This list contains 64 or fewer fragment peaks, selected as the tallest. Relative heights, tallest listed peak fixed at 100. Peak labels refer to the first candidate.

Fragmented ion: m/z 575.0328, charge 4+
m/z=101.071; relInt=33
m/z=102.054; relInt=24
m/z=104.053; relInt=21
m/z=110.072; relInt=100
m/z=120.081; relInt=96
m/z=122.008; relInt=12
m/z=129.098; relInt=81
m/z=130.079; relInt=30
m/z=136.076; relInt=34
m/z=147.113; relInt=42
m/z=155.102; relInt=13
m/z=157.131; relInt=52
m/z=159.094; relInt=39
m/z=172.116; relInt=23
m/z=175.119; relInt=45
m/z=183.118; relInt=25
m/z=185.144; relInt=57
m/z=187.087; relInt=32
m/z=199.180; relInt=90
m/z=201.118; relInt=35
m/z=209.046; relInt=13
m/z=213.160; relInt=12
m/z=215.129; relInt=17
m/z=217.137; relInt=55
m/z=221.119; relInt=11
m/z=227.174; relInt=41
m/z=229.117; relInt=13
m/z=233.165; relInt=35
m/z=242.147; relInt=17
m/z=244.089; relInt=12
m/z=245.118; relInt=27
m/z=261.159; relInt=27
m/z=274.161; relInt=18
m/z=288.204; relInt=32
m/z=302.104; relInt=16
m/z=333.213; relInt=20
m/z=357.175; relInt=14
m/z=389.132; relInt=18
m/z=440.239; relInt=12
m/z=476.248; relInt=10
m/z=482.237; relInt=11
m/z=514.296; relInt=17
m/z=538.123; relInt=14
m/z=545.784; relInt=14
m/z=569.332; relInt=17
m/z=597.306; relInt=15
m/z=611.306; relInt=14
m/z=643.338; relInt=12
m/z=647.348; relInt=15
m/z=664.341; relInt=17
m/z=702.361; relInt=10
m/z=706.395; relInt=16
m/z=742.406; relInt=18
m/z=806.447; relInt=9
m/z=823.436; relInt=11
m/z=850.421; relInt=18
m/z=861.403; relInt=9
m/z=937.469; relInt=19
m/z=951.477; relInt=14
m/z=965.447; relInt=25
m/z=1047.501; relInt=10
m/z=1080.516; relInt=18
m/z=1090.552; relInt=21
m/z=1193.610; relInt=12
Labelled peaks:
| m/z | ion |
|---|---|
| 110.072 | imm. H |
| 199.180 | a2 |
| 147.113 | y1 |
| 227.174 | b2 |
| 101.071 | imm. Q |
| 102.054 | imm. E |
| 104.053 | imm. M |
| 333.213 | y3 |
| 389.132 | SGED internal |
| 1080.516 | y9 |
| 569.332 | y5 |
| 706.395 | y6 |
| 597.306 | y10 2+ |
| 357.175 | DIQ internal |
| 951.477 | y8 |
| 1193.610 | y10 |
| 476.248 | y8 2+ |
| 702.361 | y12-NH3 2+ |
Leading candidate: LIC[Methylthio]SGEDIQVIENMHHVSVK
Estimated confidence: strong, 90%
Next best: -
Modifications: methylthio (MMTS) blocking on C3 | Share of listed intensity explained: 31% | Cleavages seen: 8 of 19 | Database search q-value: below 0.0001 | Neutral mass: 2296.102 Da | Residues whose order the peaks leave open: C3-V10, N13-M14, H16-V17, S18-V19

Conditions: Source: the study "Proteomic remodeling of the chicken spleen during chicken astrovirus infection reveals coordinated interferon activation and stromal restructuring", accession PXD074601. organism=Gallus gallus. Sample details: strain: specific-pathogen-free White Leghorn; material: spleen; time: 4 days post-infection. Cleavage enzyme: trypsin. Note that the instrument was Q Exactive.